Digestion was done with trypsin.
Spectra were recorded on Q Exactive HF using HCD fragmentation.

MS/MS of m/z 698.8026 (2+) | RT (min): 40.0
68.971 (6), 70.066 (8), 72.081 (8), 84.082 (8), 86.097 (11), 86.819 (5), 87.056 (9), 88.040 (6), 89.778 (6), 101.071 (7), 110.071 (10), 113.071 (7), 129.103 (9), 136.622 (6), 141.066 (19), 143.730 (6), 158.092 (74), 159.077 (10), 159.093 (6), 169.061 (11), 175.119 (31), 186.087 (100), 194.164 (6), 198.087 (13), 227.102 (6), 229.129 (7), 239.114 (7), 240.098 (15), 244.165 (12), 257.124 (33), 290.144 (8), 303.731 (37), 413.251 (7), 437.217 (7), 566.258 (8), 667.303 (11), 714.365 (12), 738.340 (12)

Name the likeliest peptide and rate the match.
NAASDEAATEFDR
Match probability: 0.99

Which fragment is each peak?
175.119 [y1 +R]; 290.144 [y2 +D]; 437.217 [y3 +F]; 566.258 [y4 +E]; 667.303 [y5 +T]; 738.340 [y6 +A]; 186.087 [b2 +NA]; 257.124 [b3 +A]; 169.061 [b2-NH3]; 239.114 [b3-H2O]; 240.098 [b3-NH3]; 87.056 [a1]; 158.092 [a2]; 229.129 [a3]; 141.066 [AS-H2O internal]; 159.077 [AS internal]; 88.040 [D immonium]

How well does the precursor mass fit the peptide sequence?
The m/z should be 698.8024 in theory, so the error is +0.3 ppm.

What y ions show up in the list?
y1, y2, y3, y4, y5 and y6.